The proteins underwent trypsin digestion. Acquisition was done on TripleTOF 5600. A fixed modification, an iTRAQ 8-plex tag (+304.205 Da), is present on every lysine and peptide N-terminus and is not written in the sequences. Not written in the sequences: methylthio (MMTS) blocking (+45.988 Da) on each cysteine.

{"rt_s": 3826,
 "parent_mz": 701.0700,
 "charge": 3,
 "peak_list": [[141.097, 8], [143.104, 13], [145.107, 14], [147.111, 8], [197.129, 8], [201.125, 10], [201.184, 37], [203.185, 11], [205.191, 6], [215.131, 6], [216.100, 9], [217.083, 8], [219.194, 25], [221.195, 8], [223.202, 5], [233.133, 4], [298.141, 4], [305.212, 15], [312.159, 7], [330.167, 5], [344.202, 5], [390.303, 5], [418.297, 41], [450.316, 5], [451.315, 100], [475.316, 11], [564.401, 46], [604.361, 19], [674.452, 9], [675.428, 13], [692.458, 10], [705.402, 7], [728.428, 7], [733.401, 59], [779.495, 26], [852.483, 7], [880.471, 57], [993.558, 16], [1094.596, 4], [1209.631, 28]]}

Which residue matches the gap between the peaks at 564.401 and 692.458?
It works out to 128.057, which fits glutamine (Q) (residue mass 128.059).

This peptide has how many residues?
13 residues.

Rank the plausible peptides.
IGEEFLTDLSQLK (very high, 99%)

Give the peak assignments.
451.315 y1, 564.401 y2, 692.458 y3, 779.495 y4, 418.297 b1, 475.316 b2, 604.361 b3, 733.401 b4, 880.471 b5, 993.558 b6, 1094.596 b7, 1209.631 b8, 674.452 y3-H2O, 675.428 y3-NH3, 390.303 a1, 201.125 int. LS, 216.100 int. SQ, 217.083 int. TD, 330.167 int. LTD, 305.212 tag ion

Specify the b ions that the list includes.
b1, b2, b3, b4, b5, b6, b7 and b8.

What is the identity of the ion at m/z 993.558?
m/z 993.558, ion b6, the first 6 residues (IGEEFL), charge 1+.

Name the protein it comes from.
Glycogen phosphorylase, brain form (PYGB, P11216), residues 508 to 520.

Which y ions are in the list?
y1, y2, y3 and y4.